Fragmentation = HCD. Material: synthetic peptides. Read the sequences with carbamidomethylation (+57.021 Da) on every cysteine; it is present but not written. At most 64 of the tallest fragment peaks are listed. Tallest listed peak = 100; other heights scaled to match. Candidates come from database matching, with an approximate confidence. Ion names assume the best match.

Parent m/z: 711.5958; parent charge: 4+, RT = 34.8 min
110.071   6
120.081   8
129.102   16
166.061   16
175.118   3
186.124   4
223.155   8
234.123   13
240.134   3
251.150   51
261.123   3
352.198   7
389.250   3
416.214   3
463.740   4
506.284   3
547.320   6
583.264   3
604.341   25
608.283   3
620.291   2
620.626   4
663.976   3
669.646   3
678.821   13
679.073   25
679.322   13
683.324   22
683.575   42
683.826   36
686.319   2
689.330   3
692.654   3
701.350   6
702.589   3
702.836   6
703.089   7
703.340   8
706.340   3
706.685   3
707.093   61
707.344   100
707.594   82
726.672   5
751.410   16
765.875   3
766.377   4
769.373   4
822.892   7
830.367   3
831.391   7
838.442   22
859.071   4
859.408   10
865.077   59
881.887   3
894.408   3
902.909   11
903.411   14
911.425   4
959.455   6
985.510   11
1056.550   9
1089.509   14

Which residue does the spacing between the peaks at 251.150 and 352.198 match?
The spacing of 101.048 matches threonine (T), whose residue mass is 101.048.

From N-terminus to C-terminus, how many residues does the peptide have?
25 residues long.

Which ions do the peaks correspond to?
y1 +R 175.12 | y3 +LT 389.25 | y5 +SA 547.32 | y6 +G 604.34 | y7 +F 751.41 | y8 +S 838.44 | y9 +F 985.51 | y10 +A 1056.55 | y13 2+ +CGK 701.35 | y14 2+ +E 765.88 | y15 2+ +N 822.89 | y16 2+ +C 902.91 | y17 2+ +I 959.46 | y19 2+ +PY 1089.51 | y19 3+ 726.67 | y20 3+ +K 769.37 | y22 3+ +GE 831.39 | y23 3+ +T 865.08 | y24 4+ +H 683.32 | b2 +IH 251.15 | b3 +T 352.20 | b8 2+ 463.74 | b14 2+ 830.37 | b15 2+ +K 894.41 | b16 3+ +A 620.29 | y3-H2O 2+ 186.12 | a2 223.16 | precursor-H2O 4+ 707.09 | precursor-NH3 4+ 707.34 | int PY 261.12 | int TGEK 416.21 | imm(H) 110.07 | imm(F) 120.08 | b16 3+ isotope 620.63 | y24 4+ isotope 683.58 | y24 4+ 2nd isotope 683.83 | precursor-NH3 4+ isotope 707.59 | y14 2+ isotope 766.38 | y16 2+ isotope 903.41

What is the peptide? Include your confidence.
IHTGEKPYICNECGKAFSFGSALTR
Estimated confidence: very strong